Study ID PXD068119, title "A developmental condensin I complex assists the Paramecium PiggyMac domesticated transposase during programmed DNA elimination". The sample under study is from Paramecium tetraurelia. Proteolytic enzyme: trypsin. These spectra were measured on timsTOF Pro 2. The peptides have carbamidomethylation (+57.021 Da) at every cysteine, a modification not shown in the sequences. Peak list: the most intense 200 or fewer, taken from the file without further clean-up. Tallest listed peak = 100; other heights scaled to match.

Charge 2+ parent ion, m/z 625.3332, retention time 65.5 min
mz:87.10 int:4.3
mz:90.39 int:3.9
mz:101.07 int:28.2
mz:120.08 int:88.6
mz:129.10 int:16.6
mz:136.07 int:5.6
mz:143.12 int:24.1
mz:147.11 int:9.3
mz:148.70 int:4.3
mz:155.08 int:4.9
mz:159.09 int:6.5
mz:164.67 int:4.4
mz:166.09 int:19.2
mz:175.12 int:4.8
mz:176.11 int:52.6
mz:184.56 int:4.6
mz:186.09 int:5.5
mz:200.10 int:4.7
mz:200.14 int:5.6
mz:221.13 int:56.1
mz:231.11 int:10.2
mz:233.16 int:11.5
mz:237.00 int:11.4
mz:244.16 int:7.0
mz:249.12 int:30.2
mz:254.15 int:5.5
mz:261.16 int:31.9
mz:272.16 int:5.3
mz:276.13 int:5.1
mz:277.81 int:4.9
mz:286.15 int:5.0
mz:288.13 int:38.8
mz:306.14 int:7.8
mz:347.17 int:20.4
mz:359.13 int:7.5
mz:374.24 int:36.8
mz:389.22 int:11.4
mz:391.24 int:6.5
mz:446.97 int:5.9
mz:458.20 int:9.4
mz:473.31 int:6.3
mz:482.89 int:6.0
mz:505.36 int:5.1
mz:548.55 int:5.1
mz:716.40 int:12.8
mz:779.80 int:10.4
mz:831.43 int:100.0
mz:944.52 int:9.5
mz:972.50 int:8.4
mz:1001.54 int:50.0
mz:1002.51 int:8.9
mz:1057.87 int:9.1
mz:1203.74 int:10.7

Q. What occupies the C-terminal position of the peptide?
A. The residue is lysine (K).

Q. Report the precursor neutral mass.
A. Evaluating 2 × (m/z − 1.00728) gives 1248.652 Da.

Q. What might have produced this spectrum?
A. {"FTGIN[Deamidated]GWVLNK": "near certain"}

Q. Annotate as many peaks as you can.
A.
- immonium F, 120.08
- y1-H2O+, 129.10
- y1+, 147.11
- immonium W, 159.09
- a2+, 221.13
- b2-H2O+, 231.11
- b2+, 249.12
- internal-TGI-H2O, 254.15
- y2+, 261.16
- internal-TGI, 272.16
- internal-WV, 286.15
- b3-H2O+, 288.13
- b3+, 306.14
- internal-N[Deamidated]GW, 359.13
- y3+, 374.24
- internal-N[Deamidated]GWV, 458.20
- y4+, 473.31
- y6+, 716.40
- y7+, 831.43
- y8+, 944.52
- y9+, 1001.54

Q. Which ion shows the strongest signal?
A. mz=831.43; ion=y7+; description=the last 7 residues (NGWVLNK), charge 1+

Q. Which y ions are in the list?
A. y1, y2, y3, y4, y6, y7, y8 and y9.

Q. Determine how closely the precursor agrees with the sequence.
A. With a calculated m/z of 625.3324, the error comes to +1.3 ppm.